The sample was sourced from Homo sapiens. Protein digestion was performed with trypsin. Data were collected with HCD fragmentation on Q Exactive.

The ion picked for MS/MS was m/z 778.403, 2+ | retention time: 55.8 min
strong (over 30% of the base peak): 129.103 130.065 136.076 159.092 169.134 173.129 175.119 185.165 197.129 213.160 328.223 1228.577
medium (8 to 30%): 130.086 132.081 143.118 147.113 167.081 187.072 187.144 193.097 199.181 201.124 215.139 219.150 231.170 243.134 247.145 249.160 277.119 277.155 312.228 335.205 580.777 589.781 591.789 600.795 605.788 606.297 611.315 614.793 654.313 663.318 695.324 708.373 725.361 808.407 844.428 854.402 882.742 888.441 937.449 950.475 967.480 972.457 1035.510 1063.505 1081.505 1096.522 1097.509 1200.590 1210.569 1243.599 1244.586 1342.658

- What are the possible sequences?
  1. DKQWHLEGSFPVL [0.98]

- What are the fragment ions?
  159.09  immonium W
213.16  y(2)-H2O+
231.17  y(2)+
328.22  y(3)+
605.79  b(10)-H2O++
614.79  b(10)++
654.31  b(11)-H2O++
663.32  b(11)++
695.32  b(5)+
808.41  b(6)+
937.45  b(7)+
1063.51  b(9)-H2O+
1081.51  b(9)+
1210.57  b(10)-H2O+
1228.58  b(10)+

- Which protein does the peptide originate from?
  Beta-crystallin B1 (CRYBB1, P53674), residues 234 to 246.

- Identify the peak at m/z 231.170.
  m/z 231.170 = y(2)+; the last 2 residues (VL), charge 1+.